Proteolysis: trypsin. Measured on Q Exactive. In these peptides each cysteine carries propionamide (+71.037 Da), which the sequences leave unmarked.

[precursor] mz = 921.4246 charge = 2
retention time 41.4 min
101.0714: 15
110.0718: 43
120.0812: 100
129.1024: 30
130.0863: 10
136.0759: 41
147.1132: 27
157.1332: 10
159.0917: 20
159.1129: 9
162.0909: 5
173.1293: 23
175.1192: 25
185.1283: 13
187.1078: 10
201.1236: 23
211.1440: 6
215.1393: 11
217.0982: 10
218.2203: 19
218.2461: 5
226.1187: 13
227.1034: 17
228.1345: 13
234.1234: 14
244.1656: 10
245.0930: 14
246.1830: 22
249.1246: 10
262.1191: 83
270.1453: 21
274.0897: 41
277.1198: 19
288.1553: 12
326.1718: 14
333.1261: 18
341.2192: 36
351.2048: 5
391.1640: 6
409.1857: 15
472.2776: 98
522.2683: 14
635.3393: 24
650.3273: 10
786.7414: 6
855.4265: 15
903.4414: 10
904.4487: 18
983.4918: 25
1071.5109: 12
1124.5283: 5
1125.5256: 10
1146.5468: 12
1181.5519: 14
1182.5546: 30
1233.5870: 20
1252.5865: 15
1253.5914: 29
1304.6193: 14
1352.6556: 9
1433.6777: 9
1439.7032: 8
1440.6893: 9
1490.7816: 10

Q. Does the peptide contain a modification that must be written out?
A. No, none.

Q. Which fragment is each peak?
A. 147.11 [y1+ +K], 246.18 [y2+ +V], 472.28 [y4+ +PE], 635.34 [y5+ +Y], 855.43 [y7+ +GY], 983.49 [y9+ +GA], 1146.55 [y10+ +Y], 1233.59 [y11+ +S], 1304.62 [y12+ +A], 1433.68 [y13+ +E], 262.12 [b2+ +FN], 409.19 [b3+ +F], 129.10 [y1-H2O+], 130.09 [y1-NH3+], 245.09 [b2-NH3+], 234.12 [a2+], 227.10 [int. PE], 249.12 [int. FE-CO], 277.12 [int. FE], 326.17 [int. PEV], 391.16 [int. NFE], 120.08 [immonium F], 136.08 [immonium Y]

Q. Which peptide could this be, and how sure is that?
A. FNFEASYGAGYYPEVK
Conf.: 0.99
Lower-ranked matches: none found